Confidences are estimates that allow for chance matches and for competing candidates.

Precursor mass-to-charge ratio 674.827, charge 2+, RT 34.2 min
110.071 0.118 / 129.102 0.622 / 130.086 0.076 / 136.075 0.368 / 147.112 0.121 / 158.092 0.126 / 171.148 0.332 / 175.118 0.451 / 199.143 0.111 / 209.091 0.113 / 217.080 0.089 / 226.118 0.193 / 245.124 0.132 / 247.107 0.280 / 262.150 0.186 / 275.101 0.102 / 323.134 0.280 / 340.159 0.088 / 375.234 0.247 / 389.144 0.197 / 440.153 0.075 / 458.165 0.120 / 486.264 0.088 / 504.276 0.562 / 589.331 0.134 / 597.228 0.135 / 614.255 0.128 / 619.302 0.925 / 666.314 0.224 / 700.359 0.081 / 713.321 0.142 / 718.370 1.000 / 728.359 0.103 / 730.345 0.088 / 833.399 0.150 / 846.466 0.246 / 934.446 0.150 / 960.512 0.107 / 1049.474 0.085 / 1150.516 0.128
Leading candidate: (pyro)-QYNNKVDEISR
Assignment confidence: 0.99
Chemical formula: C57H89N17O21
Monoisotopic mass: 1347.6419 Da
Backbone bonds with an ion: 9 of 10
Source protein: Cathepsin K (CTSK, P43235)
Protein positions: 36-46
Species: Homo sapiens
Measured neutral mass: 1347.639 Da
Order not shown by the fragments: Q1-Y2
Fragment matches:
718.370,y6
619.302,y5
504.276,y4
175.118,y1
136.075,Y immonium
247.107,a2
375.234,y3
846.466,y7
666.314,precursor-NH3²⁺
389.144,b3
262.150,y2
713.321,b6-NH3
245.124,y2-NH3
614.255,b5-NH3
158.092,y1-NH3
960.512,y8
275.101,b2
730.345,b6
486.264,y4-H2O
700.359,y6-H2O

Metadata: organism=Homo sapiens. Sample details: material: fibroblast cells; treatment: interleukin 1-beta; extract: nuclear protein fraction; method: data-dependent LC-MS/MS, Q Exactive, label-free. Proteins were subjected to digestion with trypsin. Ions fragmented via HCD.